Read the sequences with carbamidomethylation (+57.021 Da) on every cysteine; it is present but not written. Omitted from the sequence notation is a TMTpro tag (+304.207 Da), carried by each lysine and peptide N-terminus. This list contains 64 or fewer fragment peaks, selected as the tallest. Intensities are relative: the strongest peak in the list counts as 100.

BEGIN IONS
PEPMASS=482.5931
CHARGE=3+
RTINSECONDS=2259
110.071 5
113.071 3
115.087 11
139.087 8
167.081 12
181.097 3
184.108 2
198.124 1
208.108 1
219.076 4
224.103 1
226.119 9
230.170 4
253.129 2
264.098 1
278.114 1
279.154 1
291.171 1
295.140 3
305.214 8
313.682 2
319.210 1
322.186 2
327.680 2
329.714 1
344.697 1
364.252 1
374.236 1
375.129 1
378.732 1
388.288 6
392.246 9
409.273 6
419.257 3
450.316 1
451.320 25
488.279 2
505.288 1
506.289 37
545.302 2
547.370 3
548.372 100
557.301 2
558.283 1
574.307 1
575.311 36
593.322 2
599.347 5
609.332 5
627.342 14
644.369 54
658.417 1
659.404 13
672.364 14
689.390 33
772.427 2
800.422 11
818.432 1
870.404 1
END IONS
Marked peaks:
198.12  internal PQ-CO
226.12  internal PQ
305.21  whole tag
364.25  a1
378.73  y4-NH3++
392.25  b1
451.32  y1
488.28  b2-H2O
506.29  b2
548.37  y2
575.31  b3-H3PO4
658.42  y3-H2O
659.40  y3-NH3
672.36  b4-H3PO4
800.42  b5-H3PO4
Proposed sequence: SNS[Phospho]PQPK [0.99]
Mods: phosphorylation on S3; Elemental formula: C47[13C]14H103N12[15N]4O21P; Monoisotopic mass: 1444.7572 Da; Precursor mass error: +0.2 ppm; Explained intensity: 55%; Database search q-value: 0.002; Taxon: Rattus norvegicus; Order not fixed by the main ion series: S3-Q5

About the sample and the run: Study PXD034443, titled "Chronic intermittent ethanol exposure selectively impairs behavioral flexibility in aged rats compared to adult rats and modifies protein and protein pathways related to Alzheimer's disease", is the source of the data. The material is from Rattus norvegicus. The sample: material: hippocampus; time: young adult (8 weeks old at start); extract: phosphopeptide enrichment; tmt mix: ethanol gavage and water gavage rats; fraction: 10. The sample was digested using trypsin. Instrument: Q Exactive HF.